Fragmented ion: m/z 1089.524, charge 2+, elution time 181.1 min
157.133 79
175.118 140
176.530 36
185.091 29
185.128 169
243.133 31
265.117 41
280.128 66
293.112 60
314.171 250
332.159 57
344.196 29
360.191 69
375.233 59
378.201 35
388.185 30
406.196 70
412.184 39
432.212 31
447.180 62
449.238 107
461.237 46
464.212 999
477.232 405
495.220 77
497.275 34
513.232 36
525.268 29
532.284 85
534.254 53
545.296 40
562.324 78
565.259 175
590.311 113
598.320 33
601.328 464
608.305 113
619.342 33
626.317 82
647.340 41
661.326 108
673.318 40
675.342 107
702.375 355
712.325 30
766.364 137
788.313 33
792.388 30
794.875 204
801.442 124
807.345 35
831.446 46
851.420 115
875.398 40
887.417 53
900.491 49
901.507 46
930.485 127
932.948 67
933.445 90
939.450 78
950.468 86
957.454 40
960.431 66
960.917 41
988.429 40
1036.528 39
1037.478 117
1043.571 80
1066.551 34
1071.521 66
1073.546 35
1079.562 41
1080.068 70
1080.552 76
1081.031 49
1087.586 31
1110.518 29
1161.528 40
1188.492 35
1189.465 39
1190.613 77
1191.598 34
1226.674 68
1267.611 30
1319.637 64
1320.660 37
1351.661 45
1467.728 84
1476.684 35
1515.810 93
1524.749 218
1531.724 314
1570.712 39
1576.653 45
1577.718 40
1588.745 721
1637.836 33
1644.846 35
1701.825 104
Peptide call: ALEYIGPDEM[Oxidation]LEVTPESIR, probability 90%
Molecular formula: C95H152N22O34S
Monoisotopic mass: 2177.0562 Da
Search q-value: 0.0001
Neutral mass: 2177.033 Da
Order not fixed by the main ion series: A1-L2, P7-D8, P15-E16, S17-I18
Ion assignments: y(14) (1588.75) | y(5) (601.33) | b(4) (477.23) | y(6) (702.38) | y(13) (1531.72) | b(3) (314.17) | y(14)-CH4SO (1524.75) | y(14)²⁺ (794.88) | b(2) (185.13) | y(1) (175.12) | y(13)²⁺ (766.36) | y(8) (930.49) | y(7) (801.44) | y(15)²⁺ (851.42) | b(5) (590.31) | a(4) (449.24) | y(15) (1701.83) | y(16)²⁺ iso1 (933.45) | y(13)-CH4SO (1467.73) | y(9) (1043.57) | a(2) (157.13) | a(5) (562.32) | y(10) (1190.61) | internal LEY (406.20) | y(16)²⁺ (932.95) | y(11) (1319.64) | internal EY (293.11) | y(3) (375.23) | internal EY-CO (265.12) | b(6) (647.34) | b(14) (1577.72) | b(13) (1476.68) | y(15)-CH4SO (1637.84) | a(6) (619.34) | internal LE (243.13) | internal LEY-H2O (388.19)

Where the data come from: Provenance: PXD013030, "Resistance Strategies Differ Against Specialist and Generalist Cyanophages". Recorded for this sample: organism: Synechococcus; treatment: cyanophage infection. Proteins were proteolysed with trypsin. Acquisition details: instrument Q Exactive, fragmentation HCD.